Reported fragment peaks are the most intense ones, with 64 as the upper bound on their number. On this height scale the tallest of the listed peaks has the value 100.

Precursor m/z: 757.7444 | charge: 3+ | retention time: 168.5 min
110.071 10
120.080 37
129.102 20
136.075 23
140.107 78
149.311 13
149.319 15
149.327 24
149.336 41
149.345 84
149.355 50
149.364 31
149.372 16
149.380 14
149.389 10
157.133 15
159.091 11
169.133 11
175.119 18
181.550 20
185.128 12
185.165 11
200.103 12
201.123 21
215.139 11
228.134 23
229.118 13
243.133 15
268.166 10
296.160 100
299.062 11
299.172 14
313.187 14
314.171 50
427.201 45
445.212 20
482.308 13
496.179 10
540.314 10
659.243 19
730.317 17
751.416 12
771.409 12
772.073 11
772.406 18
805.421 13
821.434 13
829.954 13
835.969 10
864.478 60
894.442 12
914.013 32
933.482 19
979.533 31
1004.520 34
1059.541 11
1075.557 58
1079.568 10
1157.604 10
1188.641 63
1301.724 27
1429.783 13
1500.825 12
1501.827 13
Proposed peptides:
- EK(prop)MVGGIAQIIAAQEEMLRK	probable, 90%
Elemental formula: C98H171N27O30S2
Monoisotopic mass: 2270.2127 Da
Bonds covered: 12 of 19
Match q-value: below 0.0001
Taxon: Homo sapiens
Neutral mass: 2270.211 Da
Assignments: b2-H2O (296.160) | y10 (1188.641) | y16++ (864.478) | y9 (1075.557) | b2 (314.171) | b3-H2O (427.201) | y8 (1004.520) | y17++ (914.013) | y18++ (979.533) | y11 (1301.724) | int. GGI (228.134) | y1-H2O (129.102) | b3 (445.212) | y7 (933.482) | int. GGIA (299.172) | int. IAQ (313.187) | y6 (805.421) | y12 (1429.783) | y13 13C (1501.827) | y13 (1500.825) | b7 (771.409) | y15++ (835.969)

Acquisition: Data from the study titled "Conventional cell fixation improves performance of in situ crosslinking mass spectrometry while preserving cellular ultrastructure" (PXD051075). Species listed for the study: Escherichia coli and Homo sapiens. The sample: strain: A549; material: cells; treatment: 4% formaldehyde fixation; dose: 1 mM labeling reagent; time: 30 min labeling; medium: Ham's F-12K with 10% FBS. Proteolysis was carried out with trypsin. Instrument used: Orbitrap Eclipse. Fragmentation used: HCD.